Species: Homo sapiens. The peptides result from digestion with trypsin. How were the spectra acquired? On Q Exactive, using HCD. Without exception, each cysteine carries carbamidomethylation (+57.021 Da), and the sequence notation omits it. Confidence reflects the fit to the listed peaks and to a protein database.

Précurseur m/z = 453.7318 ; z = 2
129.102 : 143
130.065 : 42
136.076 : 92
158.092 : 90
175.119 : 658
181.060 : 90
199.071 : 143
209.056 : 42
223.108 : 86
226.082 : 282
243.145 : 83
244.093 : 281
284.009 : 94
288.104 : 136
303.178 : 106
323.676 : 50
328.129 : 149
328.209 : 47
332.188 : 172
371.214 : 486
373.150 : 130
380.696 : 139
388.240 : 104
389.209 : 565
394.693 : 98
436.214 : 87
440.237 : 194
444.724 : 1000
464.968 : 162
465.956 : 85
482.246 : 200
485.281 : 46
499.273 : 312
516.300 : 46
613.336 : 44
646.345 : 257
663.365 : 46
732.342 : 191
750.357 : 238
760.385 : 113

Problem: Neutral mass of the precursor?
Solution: The m/z less the proton mass (1.00728), all multiplied by 2, is 905.449 Da.

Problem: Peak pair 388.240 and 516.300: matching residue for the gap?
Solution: Gap 128.060: glutamine (Q), residue mass 128.059.

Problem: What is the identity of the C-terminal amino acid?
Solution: That is arginine (R).

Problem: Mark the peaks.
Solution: 175.12 is y1, 388.24 is y3, 516.30 is y4, 663.37 is y5, 332.19 is y5^2, 389.21 is y6^2, 244.09 is b2, 732.34 is b6, 158.09 is y1-NH3, 371.21 is y3-NH3, 499.27 is y4-NH3, 646.35 is y5-NH3, 323.68 is y5-NH3^2, 760.39 is y6-NH3, 380.70 is y6-NH3^2, 226.08 is b2-H2O, 373.15 is b3-H2O, 444.72 is precursor-H2O^2

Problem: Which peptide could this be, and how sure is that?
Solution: ENFQGRR, 99%

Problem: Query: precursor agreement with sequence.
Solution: The m/z calculates to 453.7307, so the error is +2.5 ppm.

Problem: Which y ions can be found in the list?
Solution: y1, y3, y4, y5 and y6.

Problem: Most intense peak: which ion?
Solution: The peak at m/z 444.724 comes from precursor-H2O^2, that is, the whole peptide after loss of water.

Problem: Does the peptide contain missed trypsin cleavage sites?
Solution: The enzyme failed to cut after R6, giving a count of 1.